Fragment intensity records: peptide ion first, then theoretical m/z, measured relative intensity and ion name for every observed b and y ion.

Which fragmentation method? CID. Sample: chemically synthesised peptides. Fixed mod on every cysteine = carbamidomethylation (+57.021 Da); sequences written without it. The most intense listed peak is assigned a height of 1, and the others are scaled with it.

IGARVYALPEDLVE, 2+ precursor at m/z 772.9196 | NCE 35
  '247.129': 0.02 <y2>
  '360.213': 0.02 <y3>
  '475.240': 0.02 <y4>
  '497.319': 0.02 <b5>
  '593.317': 0.20 <b11++>
  '604.282': 0.01 <y5>
  '649.859': 0.37 <b12++>
  '652.348': 0.02 <y11++>
  '660.383': 0.08 <b6>
  '687.867': 0.03 <y12++>
  '699.393': 1.00 <b13++>
  '701.335': 0.74 <y6>
  '716.378': 0.09 <y13++>
  '731.420': 0.11 <b7>
  '814.419': 0.09 <y7>
  '844.504': 0.84 <b8>
  '885.456': 0.03 <y8>
  '1048.520': 0.02 <y9>
  '1070.599': 0.03 <b10>
  '1185.626': 0.04 <b11>
  '1298.710': 0.10 <b12>

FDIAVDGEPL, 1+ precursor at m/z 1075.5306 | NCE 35
  '530.246': 0.01 <y5>
  '546.292': 0.03 <b5>
  '629.314': 0.02 <y6>
  '661.319': 0.04 <b6>
  '700.351': 0.04 <y7>
  '847.383': 1.00 <b8>
  '944.436': 0.02 <b9>

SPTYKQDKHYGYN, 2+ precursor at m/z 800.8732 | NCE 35
  '516.209': 0.09 <y4>
  '543.272': 0.19 <b9++>
  '577.298': 0.19 <b5>
  '624.804': 0.41 <b10++>
  '653.268': 0.62 <y5>
  '658.307': 0.12 <y10++>
  '708.831': 0.78 <y11++>
  '734.846': 1.00 <b12++>
  '757.357': 0.19 <y12++>
  '781.363': 0.28 <y6>
  '820.384': 0.19 <b7>
  '896.390': 0.06 <y7>
  '948.479': 0.06 <b8>
  '1024.448': 0.12 <y8>
  '1315.607': 0.03 <y10>
  '1416.654': 0.06 <y11>

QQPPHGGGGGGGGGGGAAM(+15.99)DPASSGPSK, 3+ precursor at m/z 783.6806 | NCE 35
  '257.124': 0.04 <b2>
  '331.198': 0.03 <y3>
  '365.690': 0.02 <y8++>
  '388.219': 0.08 <y4>
  '423.204': 0.02 <y9++>
  '475.251': 0.10 <y5>
  '496.721': 0.05 <y10++>
  '532.240': 0.13 <y11++>
  '551.245': 0.05 <b14++>
  '562.283': 0.12 <y6>
  '567.758': 0.05 <y12++>
  '579.755': 0.04 <b15++>
  '588.289': 0.01 <b5>
  '596.269': 0.06 <y13++>
  '608.266': 0.04 <b16++>
  '624.780': 0.07 <y14++>
  '633.320': 0.02 <y7>
  '643.785': 0.17 <b17++>
  '645.310': 0.04 <b6>
  '653.291': 0.03 <y15++>
  '679.303': 0.15 <b18++>
  '710.312': 0.02 <y17++>
  '730.373': 0.57 <y8>
  '738.823': 0.03 <y18++>
  '752.821': 0.12 <b19++>
  '767.334': 0.02 <y19++>
  '810.334': 0.13 <b20++>
  '824.355': 0.01 <y21++>
  '845.400': 0.36 <y9>
  '852.866': 0.02 <y22++>
  '873.396': 0.01 <b10>
  '881.376': 0.10 <y23++>
  '894.379': 0.04 <b22++>
  '930.418': 0.02 <b11>
  '937.895': 0.05 <b23++>
  '949.906': 0.05 <y24++>
  '981.411': 0.04 <b24++>
  '992.435': 0.39 <y10>
  '998.432': 0.03 <y25++>
  '1009.922': 0.03 <b25++>
  '1046.959': 1.00 <y26++>
  '1063.472': 0.43 <y11>
  '1101.482': 0.04 <b14>
  '1134.510': 0.06 <y12>
  '1191.531': 0.05 <y13>
  '1248.552': 0.03 <y14>
  '1286.562': 0.01 <b17>
  '1305.574': 0.02 <y15>

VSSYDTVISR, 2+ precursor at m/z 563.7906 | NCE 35
  '175.119': 0.02 <y1>
  '187.108': 0.15 <b2>
  '262.151': 0.25 <y2>
  '274.140': 0.02 <b3>
  '375.235': 0.38 <y3>
  '427.224': 0.02 <y7++>
  '437.203': 0.06 <b4>
  '470.740': 0.15 <y8++>
  '474.303': 0.17 <y4>
  '514.256': 0.25 <y9++>
  '552.230': 0.17 <b5>
  '575.351': 0.31 <y5>
  '653.278': 0.04 <b6>
  '690.378': 0.54 <y6>
  '752.346': 0.12 <b7>
  '853.441': 0.35 <y7>
  '865.430': 0.12 <b8>
  '940.473': 1.00 <y8>
  '1027.505': 0.21 <y9>

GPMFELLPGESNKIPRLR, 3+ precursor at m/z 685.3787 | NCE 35
  '286.122': 0.02 <b3>
  '433.190': 0.03 <b4>
  '492.309': 0.04 <y8++>
  '541.357': 0.03 <y4>
  '556.830': 0.02 <y9++>
  '562.233': 0.06 <b5>
  '585.341': 0.05 <y10++>
  '633.867': 1.00 <y11++>
  '675.317': 0.05 <b6>
  '690.410': 0.04 <y12++>
  '746.952': 0.75 <y13++>
  '757.390': 0.01 <b14++>
  '788.401': 0.20 <b7>
  '811.473': 0.82 <y14++>
  '885.454': 0.86 <b8>
  '942.475': 0.02 <b9>
  '950.527': 0.27 <y16++>